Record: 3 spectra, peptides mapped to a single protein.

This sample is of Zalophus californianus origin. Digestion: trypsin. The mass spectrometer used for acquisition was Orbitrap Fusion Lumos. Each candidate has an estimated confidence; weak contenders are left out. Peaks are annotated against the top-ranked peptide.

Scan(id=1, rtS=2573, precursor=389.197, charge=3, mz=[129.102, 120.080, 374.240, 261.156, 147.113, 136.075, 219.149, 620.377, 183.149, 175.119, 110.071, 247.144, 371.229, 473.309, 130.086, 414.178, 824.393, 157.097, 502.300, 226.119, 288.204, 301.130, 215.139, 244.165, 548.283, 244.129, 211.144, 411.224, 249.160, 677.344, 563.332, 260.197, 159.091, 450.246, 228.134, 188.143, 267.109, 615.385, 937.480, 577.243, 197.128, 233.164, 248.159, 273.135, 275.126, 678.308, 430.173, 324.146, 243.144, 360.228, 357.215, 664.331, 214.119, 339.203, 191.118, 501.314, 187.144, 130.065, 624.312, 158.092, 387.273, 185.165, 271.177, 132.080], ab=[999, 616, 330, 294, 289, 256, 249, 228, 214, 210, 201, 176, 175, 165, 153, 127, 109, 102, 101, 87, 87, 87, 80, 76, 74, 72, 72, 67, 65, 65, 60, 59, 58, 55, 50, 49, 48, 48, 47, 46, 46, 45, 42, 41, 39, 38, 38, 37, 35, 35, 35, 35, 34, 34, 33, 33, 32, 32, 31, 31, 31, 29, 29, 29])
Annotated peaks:
m/z 110.071: immonium H
m/z 120.080: immonium F
m/z 129.102: y1-H2O
m/z 130.086: y1-NH3
m/z 136.075: immonium Y
m/z 147.113: y1
m/z 248.159: y2
m/z 411.224: y3
m/z 414.178: int. FEH
m/z 430.173: int. EHY
m/z 548.283: y4
m/z 577.243: int. FEHY
m/z 624.312: int. PLFEH
m/z 824.393: y6
m/z 937.480: y7
Best match: MPLFEHYTK (confidence 0.99)

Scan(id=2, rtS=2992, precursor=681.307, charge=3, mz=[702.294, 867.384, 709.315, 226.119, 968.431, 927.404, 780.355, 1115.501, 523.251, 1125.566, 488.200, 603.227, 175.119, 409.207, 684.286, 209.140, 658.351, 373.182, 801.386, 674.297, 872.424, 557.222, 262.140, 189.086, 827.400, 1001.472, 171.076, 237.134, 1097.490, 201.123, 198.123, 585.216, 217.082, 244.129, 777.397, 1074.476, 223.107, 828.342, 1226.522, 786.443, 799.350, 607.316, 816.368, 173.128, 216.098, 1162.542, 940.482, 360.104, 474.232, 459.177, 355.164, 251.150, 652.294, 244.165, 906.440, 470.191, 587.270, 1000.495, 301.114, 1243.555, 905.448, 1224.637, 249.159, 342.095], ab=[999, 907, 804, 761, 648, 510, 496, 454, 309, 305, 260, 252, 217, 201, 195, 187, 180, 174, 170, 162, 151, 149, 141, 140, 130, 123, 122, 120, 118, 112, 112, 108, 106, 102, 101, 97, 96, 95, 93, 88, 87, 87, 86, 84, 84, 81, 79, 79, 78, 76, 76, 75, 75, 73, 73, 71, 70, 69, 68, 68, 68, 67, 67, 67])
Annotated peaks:
m/z 171.076: int. TS-H2O
m/z 189.086: int. TS
m/z 216.098: int. SAG
m/z 226.119: b2-H2O
m/z 244.129: b2
m/z 262.140: y2
m/z 301.114: int. GEN
m/z 342.095: int. EDD-H2O
m/z 355.164: y6 2+
m/z 360.104: int. EDD
m/z 409.207: y3
m/z 470.191: b4-H2O
m/z 474.232: int. PQFT
m/z 488.200: b4
m/z 523.251: y4
m/z 585.216: b5-H2O
m/z 603.227: b5
m/z 652.294: y5
m/z 674.297: a6
m/z 684.286: b6-H2O
m/z 702.294: b6
m/z 709.315: y6
m/z 780.355: y7
m/z 799.350: b7
m/z 867.384: y8
m/z 927.404: b8
m/z 968.431: y9
m/z 1074.476: b9
m/z 1097.490: y10-H2O
m/z 1115.501: y10
m/z 1226.522: y11-NH3
m/z 1243.555: y11
Best match: DKEDDVPQFTSAGENFDK (confidence 0.99)

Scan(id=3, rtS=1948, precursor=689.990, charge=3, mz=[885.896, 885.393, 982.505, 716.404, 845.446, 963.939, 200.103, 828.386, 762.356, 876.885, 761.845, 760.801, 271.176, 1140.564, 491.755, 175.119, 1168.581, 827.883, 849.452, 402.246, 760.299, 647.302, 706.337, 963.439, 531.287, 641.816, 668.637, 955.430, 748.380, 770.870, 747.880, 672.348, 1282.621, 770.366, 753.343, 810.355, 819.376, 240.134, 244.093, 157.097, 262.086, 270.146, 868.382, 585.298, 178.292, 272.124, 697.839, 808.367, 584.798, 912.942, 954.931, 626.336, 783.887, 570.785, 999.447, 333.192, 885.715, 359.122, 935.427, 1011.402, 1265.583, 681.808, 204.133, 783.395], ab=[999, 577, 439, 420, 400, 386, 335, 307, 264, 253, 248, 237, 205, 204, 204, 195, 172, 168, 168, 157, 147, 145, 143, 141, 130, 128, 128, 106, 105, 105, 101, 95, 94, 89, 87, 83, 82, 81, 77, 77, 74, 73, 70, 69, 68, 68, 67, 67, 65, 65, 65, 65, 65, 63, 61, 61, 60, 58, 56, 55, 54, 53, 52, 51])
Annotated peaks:
m/z 157.097: int. GV
m/z 175.119: y1
m/z 200.103: b3
m/z 244.093: int. DQ
m/z 271.176: y2-NH3
m/z 272.124: int. GVD
m/z 359.122: int. DDQ
m/z 402.246: y3
m/z 491.755: y8 2+
m/z 531.287: y4
m/z 584.798: y9 2+
m/z 585.298: y9 2+ isotope
m/z 641.816: y10 2+
m/z 706.337: y11 2+
m/z 716.404: y6
m/z 770.366: y12 2+
m/z 770.870: y12 2+ isotope
m/z 827.883: y13 2+
m/z 828.386: y13 2+ isotope
m/z 845.446: y7
m/z 876.885: y14-NH3 2+
m/z 885.393: y14 2+
m/z 885.896: y14 2+ isotope
m/z 954.931: y16-NH3 2+
m/z 955.430: y16-NH3 2+ isotope
m/z 963.439: y16 2+
m/z 982.505: y8
m/z 1168.581: y9
m/z 1282.621: y10
Best match: AAGVDDQENWHEGKENIR (confidence 0.99)

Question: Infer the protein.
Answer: Cytosol aminopeptidase (LAP3, A0A6J2DK15).

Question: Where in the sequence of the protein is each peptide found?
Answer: DKEDDVPQFTSAGENFDK (44-61), AAGVDDQENWHEGKENIR (105-122), MPLFEHYTK (432-440).

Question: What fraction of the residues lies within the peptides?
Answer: 9% of the sequence (45 out of 519 residues).